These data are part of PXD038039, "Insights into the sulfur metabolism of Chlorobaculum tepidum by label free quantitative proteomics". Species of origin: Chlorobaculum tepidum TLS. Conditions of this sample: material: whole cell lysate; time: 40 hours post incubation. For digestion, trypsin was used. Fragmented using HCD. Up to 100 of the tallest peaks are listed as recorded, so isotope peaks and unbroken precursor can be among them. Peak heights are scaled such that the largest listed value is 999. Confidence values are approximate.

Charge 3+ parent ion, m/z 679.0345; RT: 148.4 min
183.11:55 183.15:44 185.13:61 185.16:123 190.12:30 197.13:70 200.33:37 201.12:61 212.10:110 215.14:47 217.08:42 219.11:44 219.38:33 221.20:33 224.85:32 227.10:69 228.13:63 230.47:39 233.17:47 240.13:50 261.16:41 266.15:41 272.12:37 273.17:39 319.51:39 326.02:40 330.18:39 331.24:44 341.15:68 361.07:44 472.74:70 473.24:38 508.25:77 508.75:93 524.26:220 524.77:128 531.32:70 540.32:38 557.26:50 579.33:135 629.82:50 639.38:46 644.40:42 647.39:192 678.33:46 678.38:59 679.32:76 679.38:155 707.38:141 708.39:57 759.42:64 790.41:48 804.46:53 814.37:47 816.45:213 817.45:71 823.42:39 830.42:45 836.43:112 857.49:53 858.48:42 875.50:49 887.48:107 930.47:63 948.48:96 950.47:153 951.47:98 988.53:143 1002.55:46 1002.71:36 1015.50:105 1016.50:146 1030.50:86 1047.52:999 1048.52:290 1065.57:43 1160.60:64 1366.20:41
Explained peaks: 579.33 y5+; 707.38 y6+; 836.43 y7+; 950.47 y8+; 1047.52 y9+; 524.26 y9++; 1160.60 y10+; 804.46 b7+; 875.50 b8+; 1030.50 y9-NH3+; 240.13 b2-NH3+; 540.32 b5-H2O+; 639.38 b6-H2O+; 857.49 b8-H2O+; 341.15 int PNE; 524.77 y9++ isotope; 708.39 y6+ isotope; 951.47 y8+ isotope; 1048.52 y9+ isotope
Rank 1: QKTSIVFALPNEQGSLFR (very likely)
Modifications: none
Monoisotopic mass: 2034.0898 Da
Explained intensity: 43%
Bonds covered: 7 of 17
Protein's organism: Chlorobaculum tepidum
Measured neutral mass: 2034.082 Da
Residues whose order the peaks leave open: Q1-F7, G14-R18
Likely co-fragmented peptide: AGESGKLFGTVTAGDIAEALK, charge 3, m/z 679.03; its peaks: 331.24 y3+; 531.32 y5+; 644.40 y6+; 759.42 y7+; 790.41 b8+; 816.45 y8+; 887.48 y9+; 948.48 b10+; 988.53 y10+